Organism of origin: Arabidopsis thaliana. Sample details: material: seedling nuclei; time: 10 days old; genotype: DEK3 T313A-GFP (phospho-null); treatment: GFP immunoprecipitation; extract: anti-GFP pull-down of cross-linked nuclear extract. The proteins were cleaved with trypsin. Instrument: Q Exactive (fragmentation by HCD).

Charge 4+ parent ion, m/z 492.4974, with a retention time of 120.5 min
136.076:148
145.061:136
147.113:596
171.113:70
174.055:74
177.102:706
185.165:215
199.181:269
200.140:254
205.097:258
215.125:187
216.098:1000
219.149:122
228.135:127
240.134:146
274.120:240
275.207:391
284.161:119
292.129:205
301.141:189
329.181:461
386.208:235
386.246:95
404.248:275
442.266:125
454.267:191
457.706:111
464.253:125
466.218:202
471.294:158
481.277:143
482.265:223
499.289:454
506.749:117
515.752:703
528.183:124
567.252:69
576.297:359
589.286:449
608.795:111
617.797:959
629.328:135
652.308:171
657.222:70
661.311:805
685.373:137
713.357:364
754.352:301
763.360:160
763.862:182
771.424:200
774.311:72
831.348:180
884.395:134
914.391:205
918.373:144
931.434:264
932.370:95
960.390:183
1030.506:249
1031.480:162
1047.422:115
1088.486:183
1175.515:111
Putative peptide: TNILGFSGFVW(+31.99)HGDEKK, 90%
Monoisotopic mass: 1965.9585 Da; Intensity explained: 75%; Backbone bonds with an ion: 14 of 16; Observed mass: 1965.960 Da; Stretches of unproven order: T1-N2, G13-D14
Fragment ions:
216.098: b2
617.797: y10 2+
661.311: y11 2+
177.102: internal GF-CO
515.752: y8 2+
147.113: y1
329.181: b3
499.289: b5
589.286: y9 2+
275.207: y2
713.357: y6
576.297: y5
754.352: y13-H2O 2+
404.248: y3
931.434: y7
205.097: internal GF
200.140: internal NI-CO
1030.506: y8
274.120: internal GFS-H2O
482.265: b5-NH3
292.129: internal GFS
914.391: y7-NH3
466.218: y7 2+
763.862: y13 2+ M+1
652.308: y11-H2O 2+
763.360: y13 2+
471.294: a5
481.277: b5-H2O
145.061: internal SG
629.328: b6-NH3
228.135: internal NI
442.266: b4
528.183: internal W(+31.99)HGD
506.749: y8-H2O 2+
608.795: y10-H2O 2+
457.706: y7-NH3 2+
386.246: y3-H2O
171.113: internal LG